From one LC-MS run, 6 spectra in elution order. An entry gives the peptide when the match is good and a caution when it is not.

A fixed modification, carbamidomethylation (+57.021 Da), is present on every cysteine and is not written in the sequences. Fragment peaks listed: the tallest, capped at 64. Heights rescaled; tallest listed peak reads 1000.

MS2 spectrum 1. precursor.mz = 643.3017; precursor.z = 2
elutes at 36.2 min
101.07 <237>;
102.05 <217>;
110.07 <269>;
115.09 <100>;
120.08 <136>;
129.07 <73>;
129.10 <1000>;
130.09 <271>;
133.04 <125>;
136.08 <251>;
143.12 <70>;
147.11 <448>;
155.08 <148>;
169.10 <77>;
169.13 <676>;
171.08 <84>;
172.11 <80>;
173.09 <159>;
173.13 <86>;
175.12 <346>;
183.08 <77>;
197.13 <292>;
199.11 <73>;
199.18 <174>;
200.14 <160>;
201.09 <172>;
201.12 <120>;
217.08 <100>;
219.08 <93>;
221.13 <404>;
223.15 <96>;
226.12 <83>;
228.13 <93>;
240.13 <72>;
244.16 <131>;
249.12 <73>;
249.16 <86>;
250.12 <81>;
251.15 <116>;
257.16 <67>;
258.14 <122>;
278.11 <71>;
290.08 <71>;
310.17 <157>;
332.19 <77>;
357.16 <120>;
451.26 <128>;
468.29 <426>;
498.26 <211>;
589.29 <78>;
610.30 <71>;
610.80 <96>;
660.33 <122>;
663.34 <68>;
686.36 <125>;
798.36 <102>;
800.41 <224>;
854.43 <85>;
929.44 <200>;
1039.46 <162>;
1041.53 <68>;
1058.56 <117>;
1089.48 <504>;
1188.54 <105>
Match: PVCENSMPPVR (prob. 0.99)
Marked peaks: imm E 102.05, imm C(cam) 133.04, a(2) 169.13, y(1) 175.12, b(2) 197.13, y(2)-NH3 257.16, b(3) 357.16, y(4)-NH3 451.26, y(4) 468.29, y(6) 686.36, y(7) 800.41, y(8) 929.44, y(9) 1089.48, y(10) 1188.54

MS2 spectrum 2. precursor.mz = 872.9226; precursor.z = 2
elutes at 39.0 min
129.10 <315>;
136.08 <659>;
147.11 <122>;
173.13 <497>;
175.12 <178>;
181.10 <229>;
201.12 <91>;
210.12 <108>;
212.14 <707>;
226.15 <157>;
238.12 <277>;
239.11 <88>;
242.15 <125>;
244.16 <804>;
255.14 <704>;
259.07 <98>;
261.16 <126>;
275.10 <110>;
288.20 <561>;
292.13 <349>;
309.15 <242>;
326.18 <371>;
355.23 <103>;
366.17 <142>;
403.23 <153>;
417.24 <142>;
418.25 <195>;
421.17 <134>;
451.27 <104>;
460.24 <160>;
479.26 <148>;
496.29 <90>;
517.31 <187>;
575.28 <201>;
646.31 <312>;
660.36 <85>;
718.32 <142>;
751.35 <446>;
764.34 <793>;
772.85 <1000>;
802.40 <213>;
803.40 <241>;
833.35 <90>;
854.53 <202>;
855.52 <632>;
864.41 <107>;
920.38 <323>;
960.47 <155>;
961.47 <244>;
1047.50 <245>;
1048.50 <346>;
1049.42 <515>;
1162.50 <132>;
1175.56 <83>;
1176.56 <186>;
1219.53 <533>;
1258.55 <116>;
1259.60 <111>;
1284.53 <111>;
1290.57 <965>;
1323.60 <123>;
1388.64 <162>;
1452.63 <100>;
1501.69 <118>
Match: TVPRAGIESDEESEPK selected as M+1 (prob. 0.99)
Marked peaks: y(1)-H2O 129.10, y(1) 147.11, a(2) 173.13, b(2) 201.12, y(2)-H2O 226.15, internal-AGI 242.15, y(2) 244.16, y(4) 460.24, y(6) 718.32, y(7) 833.35, y(8) 920.38, y(9) 1049.42, y(10) 1162.50, y(11) 1219.53, y(12) 1290.57

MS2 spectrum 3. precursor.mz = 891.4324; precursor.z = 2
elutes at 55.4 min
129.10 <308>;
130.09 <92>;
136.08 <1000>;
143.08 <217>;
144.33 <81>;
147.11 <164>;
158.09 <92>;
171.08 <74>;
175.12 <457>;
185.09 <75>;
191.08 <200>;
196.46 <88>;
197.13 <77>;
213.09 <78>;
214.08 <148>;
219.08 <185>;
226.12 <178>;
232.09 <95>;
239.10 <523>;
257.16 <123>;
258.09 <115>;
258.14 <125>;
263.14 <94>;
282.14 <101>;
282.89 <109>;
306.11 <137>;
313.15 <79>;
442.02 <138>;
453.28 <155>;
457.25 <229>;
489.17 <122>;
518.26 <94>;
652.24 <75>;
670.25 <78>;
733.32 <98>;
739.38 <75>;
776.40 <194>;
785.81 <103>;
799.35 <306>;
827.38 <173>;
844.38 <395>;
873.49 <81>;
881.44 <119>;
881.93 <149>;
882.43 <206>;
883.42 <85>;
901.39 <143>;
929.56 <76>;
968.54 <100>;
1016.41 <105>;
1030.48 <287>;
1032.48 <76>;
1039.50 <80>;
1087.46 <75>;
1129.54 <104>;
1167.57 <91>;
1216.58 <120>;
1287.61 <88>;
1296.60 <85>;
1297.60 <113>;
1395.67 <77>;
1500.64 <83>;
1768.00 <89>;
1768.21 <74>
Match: KPCVEQSVDLSYAER selected as M+1 (prob. 0.90)
Marked peaks: imm Y 136.08, y(1)-NH3 158.09, y(1) 175.12, p-H2O++ 881.93, p-NH3++ 882.43, y(9) 1039.50, y(10) 1167.57, y(11) 1296.60, y(11) isotope 1297.60, y(12) 1395.67

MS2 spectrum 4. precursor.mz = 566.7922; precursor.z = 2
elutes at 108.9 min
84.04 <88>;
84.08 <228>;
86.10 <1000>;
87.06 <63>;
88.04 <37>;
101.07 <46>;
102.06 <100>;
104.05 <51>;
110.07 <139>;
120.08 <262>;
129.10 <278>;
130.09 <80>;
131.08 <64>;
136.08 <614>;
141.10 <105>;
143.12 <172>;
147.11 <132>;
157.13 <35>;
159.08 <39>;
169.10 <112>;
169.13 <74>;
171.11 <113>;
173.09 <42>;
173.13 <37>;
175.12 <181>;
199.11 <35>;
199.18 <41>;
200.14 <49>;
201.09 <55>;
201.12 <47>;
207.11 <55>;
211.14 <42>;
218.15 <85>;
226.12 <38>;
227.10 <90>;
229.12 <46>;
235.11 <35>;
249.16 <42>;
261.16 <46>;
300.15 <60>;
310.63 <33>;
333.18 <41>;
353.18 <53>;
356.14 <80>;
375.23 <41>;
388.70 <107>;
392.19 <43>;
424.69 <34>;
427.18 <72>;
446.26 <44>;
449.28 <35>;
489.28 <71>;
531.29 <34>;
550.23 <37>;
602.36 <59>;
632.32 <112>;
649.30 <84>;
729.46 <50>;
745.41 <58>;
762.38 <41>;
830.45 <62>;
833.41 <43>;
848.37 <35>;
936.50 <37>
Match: GLEAIVDEMR (prob. 0.75)
Marked peaks: imm E-H2O 84.04, imm L/I 86.10, imm D 88.04, imm E 102.06, imm M 104.05, a(2) 143.12, b(2) 171.11, y(1) 175.12, b(3) 300.15, b(4)-H2O 353.18, y(4) 550.23, y(5) 649.30, y(6) 762.38, y(7) 833.41

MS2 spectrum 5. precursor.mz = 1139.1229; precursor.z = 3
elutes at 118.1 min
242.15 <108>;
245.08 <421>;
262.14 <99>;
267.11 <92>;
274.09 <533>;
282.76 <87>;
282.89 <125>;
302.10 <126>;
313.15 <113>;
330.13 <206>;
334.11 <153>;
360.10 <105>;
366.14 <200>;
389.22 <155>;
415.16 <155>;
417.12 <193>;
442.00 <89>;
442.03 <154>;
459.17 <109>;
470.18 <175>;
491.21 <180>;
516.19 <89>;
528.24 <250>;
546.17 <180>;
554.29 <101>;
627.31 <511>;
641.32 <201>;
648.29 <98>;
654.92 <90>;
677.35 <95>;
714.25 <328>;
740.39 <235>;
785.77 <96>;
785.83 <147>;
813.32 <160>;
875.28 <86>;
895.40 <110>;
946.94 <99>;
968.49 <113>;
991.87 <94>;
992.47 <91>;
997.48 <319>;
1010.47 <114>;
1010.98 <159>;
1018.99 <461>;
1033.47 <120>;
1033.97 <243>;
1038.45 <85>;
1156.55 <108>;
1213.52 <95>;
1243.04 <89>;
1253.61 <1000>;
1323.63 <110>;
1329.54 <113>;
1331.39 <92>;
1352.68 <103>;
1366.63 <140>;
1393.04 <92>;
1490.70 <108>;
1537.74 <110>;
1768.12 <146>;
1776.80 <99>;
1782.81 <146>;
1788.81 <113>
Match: DVDEGDEDDDDEPADADEDVPGMEVVLHEDK selected as M+1 (prob. 0.90)
Marked peaks: y(2) 262.14, internal-DEG 302.10, b(3) 330.13, internal-DED 360.10, internal-PGME 415.16, internal-DEGD 417.12, b(4) 459.17, internal-PADAD 470.18, b(5) 516.19, y(4) 528.24, y(11)++ 627.31, y(5) 641.32, y(6) 740.39, b(8) 875.28, y(8) 968.49, y(19)++ 1033.47, y(19)++ isotope 1033.97, y(10) 1156.55, y(11) 1253.61, b(12)-H2O 1331.39, y(12) 1352.68, y(16) 1782.81

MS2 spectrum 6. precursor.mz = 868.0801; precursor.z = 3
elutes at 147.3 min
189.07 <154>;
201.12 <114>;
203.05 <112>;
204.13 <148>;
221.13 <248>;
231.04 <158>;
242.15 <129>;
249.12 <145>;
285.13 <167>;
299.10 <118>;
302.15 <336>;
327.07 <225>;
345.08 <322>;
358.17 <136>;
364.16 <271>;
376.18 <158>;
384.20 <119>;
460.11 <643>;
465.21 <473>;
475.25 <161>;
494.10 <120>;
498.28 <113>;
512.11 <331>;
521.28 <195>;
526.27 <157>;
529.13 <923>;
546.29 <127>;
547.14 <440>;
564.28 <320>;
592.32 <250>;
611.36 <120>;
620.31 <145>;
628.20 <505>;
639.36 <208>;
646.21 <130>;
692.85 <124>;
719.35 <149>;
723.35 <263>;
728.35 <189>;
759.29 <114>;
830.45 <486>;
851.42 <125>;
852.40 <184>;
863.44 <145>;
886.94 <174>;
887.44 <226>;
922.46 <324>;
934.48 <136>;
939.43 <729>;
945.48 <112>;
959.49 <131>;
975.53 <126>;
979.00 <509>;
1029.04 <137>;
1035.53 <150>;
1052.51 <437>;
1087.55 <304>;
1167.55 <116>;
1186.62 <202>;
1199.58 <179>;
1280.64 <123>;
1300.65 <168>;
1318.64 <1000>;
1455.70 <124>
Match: CSN[-17.0265]DSVLAAVFHPMDANLIVTCGK (prob. 0.65)
Marked peaks: internal-VT 201.12, y(2) 204.13, internal-AAV 242.15, internal-FH 285.13, b(3)-H2O 327.07, b(3) 345.08, y(3) 364.16, internal-VFH 384.20, b(4) 460.11, y(4) 465.21, b(5)-H2O 529.13, b(5) 547.14, y(5) 564.28, b(6)-H2O 628.20, b(6) 646.21, y(13)-H2O++ 719.35, y(13)++ 728.35, b(7) 759.29, y(15)++ 851.42, y(16)++ 886.94, y(16)++ isotope 887.44, y(17)++ 922.46, y(9) 975.53, y(18)++ 979.00, y(12) 1318.64, y(13) 1455.70

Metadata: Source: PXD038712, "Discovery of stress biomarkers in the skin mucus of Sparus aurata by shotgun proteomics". The biological material was derived from Sparus aurata. The sample: material: skin mucus; treatment: hypoxia. Protease: trypsin. Acquisition was done on Q Exactive.